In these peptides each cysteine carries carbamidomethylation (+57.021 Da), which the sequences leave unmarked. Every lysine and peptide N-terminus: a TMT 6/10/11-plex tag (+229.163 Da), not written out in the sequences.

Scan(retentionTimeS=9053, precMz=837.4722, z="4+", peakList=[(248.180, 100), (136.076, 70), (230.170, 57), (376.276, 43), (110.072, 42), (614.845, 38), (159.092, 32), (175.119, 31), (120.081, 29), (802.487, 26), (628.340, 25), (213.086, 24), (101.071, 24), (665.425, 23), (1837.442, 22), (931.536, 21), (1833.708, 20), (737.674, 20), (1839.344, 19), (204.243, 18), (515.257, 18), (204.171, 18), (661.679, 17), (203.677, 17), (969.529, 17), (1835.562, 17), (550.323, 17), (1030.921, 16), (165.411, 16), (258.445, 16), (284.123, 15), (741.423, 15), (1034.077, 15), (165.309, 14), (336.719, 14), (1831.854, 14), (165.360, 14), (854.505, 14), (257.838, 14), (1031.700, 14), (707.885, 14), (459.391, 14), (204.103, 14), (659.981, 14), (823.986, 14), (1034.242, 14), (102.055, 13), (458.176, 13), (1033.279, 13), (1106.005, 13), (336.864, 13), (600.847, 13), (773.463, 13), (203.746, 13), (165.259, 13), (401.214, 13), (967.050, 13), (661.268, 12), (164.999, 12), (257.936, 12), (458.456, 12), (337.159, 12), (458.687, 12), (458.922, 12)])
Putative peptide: RSALQSINEWASQTTDGKLPEVTK 90%
Precursor error: +2.9 ppm | Explained intensity: 28% | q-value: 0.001 | Protein: Serpin H1 (Serpinh1, P19324) | Position in protein: 166-189 | Protein's organism: Mus musculus | Stretches of unproven order: R1-N8, S12-Q13, T15-D16, G17-L19, P20-T23
Peak assignments: immonium Q = 101.071; immonium E = 102.055; immonium W = 159.092; cleaved tag = 230.170; y1 = 376.276; b8++ = 550.323; b9++ = 614.845; y8++ = 665.425; b10++ = 707.885; y10++ = 773.463; y5 = 802.487; y11++ = 823.986; b6-H2O = 854.505; y13++ = 931.536; y14++ = 967.050

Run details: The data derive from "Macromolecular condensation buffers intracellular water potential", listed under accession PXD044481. Sample organism: Mus musculus. Experimental condition: material: primary lung fibroblasts; tmt channels: control, hypoosmotic, hyperosmotic, low temperature, high temperature (duplicates) mixed in one run. Cleavage enzyme: trypsin. Acquisition: HCD on Q Exactive.